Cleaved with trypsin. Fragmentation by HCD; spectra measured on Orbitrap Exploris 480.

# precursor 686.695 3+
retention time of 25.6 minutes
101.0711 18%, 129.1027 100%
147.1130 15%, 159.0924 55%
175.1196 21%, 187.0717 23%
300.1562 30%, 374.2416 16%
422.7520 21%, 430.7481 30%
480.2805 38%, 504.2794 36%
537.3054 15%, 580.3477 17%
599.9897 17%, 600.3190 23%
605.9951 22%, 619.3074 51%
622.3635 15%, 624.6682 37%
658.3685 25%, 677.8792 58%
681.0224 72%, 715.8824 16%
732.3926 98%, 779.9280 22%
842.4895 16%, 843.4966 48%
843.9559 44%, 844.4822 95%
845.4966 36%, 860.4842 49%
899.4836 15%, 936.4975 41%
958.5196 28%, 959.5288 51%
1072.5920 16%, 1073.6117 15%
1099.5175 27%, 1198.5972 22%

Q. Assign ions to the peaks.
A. 732.3926 = y6 | 681.0224 = prec-NH3³⁺ | 159.0924 = Imm-W | 619.3074 = y5 | 860.4842 = y7 | 843.9559 = y16²⁺ | 936.4975 = y18²⁺ | 480.2805 = y8²⁺ | 624.6682 = y18³⁺ | 504.2794 = y4 | 430.7481 = y7²⁺ | 1099.5175 = b11 | 658.3685 = y12²⁺ | 187.0717 = int. GE | 779.9280 = y14²⁺ | 1198.5972 = b12 | 175.1196 = y1 | 101.0711 = Imm-Q | 715.8824 = y13²⁺ | 899.4836 = y17-NH3²⁺

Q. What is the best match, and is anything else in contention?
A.
  WGQGAKDIGGEVKLDSLER, almost certain